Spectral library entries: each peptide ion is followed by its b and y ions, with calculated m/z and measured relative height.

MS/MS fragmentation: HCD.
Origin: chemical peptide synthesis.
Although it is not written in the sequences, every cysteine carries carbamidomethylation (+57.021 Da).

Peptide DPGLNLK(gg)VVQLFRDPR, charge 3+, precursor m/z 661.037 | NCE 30
175.119(0.040) [y1]
213.087(0.040) [b2]
270.108(0.110) [b3]
272.172(1.000) [y2]
383.193(0.040) [b4]
497.235(0.030) [b5]
610.320(0.030) [b6]
686.396(0.020) [y10^2+]
742.938(0.020) [y11^2+]
797.957(0.310) [b13^2+]
799.960(0.090) [y12^2+]
852.457(0.010) [b7]
855.470(0.210) [b14^2+]
885.013(0.060) [y14^2+]

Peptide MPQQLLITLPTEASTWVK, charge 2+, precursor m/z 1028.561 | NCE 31
147.113(0.050) [y1]
229.101(0.050) [b2]
246.181(0.050) [y2]
357.159(0.290) [b3]
432.261(0.170) [y3]
485.218(0.520) [b4]
533.308(0.140) [y4]
598.302(0.620) [b5]
620.340(0.180) [y5]
691.377(0.140) [y6]
711.386(0.440) [b6]
820.420(0.040) [y7]
824.470(0.200) [b7]
921.468(0.040) [y8]
925.518(0.060) [b8]
1018.520(1.000) [y9]
1038.602(0.120) [b9]
1131.604(0.310) [y10]
1232.652(0.710) [y11]
1345.736(0.500) [y12]
1458.820(0.370) [y13]
1571.904(0.120) [y14]

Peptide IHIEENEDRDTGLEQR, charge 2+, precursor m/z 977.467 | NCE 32
175.119(0.370) [y1]
251.150(0.740) [b2]
303.178(0.750) [y2]
364.234(0.350) [b3]
432.220(0.060) [y3]
487.754(0.080) [y8^2+]
493.277(0.100) [b4]
602.326(0.080) [y5]
622.320(0.110) [b5]
666.811(0.220) [y11^2+]
703.373(1.000) [y6]
731.332(0.410) [y12^2+]
736.362(0.070) [b6]
795.853(0.090) [y13^2+]
818.400(0.210) [y7]
826.382(0.040) [b14^2+]
852.395(0.170) [y14^2+]
865.405(0.080) [b7]
890.411(0.050) [b15^2+]
920.925(0.160) [y15^2+]
974.501(0.500) [y8]
980.432(0.420) [b8]
1089.528(0.040) [y9]
1136.533(0.060) [b9]
1251.560(0.630) [b10]
1332.614(0.070) [y11]
1352.608(0.050) [b11]
1522.713(0.040) [b13]
1651.756(0.330) [b14]
1779.814(0.080) [b15]

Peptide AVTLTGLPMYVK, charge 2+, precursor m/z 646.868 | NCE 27
147.113(0.060) [y1]
171.113(0.260) [b2]
246.181(0.060) [y2]
272.160(0.380) [b3]
385.245(0.060) [b4]
409.245(0.040) [y3]
454.749(0.030) [y8^2+]
486.292(0.100) [b5]
543.314(0.020) [b6]
561.815(0.020) [y10^2+]
637.338(0.490) [y5]
656.398(0.030) [b7]
750.422(0.110) [y6]
807.443(0.660) [y7]
908.491(1.000) [y8]
1021.575(0.230) [y9]
1122.623(0.310) [y10]